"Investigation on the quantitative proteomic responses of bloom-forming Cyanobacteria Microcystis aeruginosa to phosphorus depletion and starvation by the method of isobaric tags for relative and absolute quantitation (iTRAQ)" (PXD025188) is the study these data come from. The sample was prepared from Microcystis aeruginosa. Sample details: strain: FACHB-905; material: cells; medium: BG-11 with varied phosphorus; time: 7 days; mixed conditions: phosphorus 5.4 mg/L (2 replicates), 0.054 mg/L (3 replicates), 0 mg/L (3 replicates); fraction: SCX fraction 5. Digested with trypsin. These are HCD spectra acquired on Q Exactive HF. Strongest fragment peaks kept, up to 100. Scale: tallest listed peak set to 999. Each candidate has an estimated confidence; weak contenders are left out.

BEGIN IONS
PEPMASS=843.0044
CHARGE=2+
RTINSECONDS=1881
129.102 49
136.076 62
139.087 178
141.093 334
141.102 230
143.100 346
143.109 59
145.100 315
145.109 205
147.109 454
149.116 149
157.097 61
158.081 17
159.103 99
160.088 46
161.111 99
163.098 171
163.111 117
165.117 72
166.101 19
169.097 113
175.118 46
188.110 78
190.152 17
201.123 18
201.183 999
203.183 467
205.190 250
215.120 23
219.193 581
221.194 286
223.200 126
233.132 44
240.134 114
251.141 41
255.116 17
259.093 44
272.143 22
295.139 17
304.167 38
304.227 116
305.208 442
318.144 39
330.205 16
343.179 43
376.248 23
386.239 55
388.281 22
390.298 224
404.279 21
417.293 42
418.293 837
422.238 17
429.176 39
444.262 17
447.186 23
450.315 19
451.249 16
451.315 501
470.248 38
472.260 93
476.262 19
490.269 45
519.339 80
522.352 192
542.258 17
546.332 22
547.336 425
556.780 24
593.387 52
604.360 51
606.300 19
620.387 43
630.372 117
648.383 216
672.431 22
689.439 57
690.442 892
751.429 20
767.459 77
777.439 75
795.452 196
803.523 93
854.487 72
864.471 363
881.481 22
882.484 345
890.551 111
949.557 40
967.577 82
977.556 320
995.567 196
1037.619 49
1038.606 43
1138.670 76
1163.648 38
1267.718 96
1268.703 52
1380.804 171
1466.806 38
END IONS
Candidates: {"[+304.2054]-IETFSLPAAK[+304.2054]": "very strong"}
Modified residues: an iTRAQ 8-plex tag on the N-terminus and an iTRAQ 8-plex tag on K10
Elemental formula: C64[13C]14H129N17[15N]2O21
Monoisotopic mass: 1684.0021 Da
Mass error: -4.6 ppm
Share of listed intensity explained: 45%
Source protein: Branched-chain-amino-acid aminotransferase (ilvE, B0JQ09)
Position in protein: 268-277
Precursor neutral mass: 1683.994 Da
Assigned peaks:
690.442: y4
418.293: b1
451.315: y1
305.208: cleaved tag
547.336: b2
864.471: b5-H2O
882.484: b5
977.556: b6-H2O
390.298: a1
648.383: b3
795.452: b4
995.567: b6
522.352: y2
630.372: b3-H2O
240.134: int PAA
890.551: y6
1267.718: y9
803.523: y5
519.339: a2
767.459: a4
1138.670: y8
777.439: b4-H2O
854.487: a5
593.387: y3
1037.619: y7
620.387: a3
1163.648: b8
672.431: y4-H2O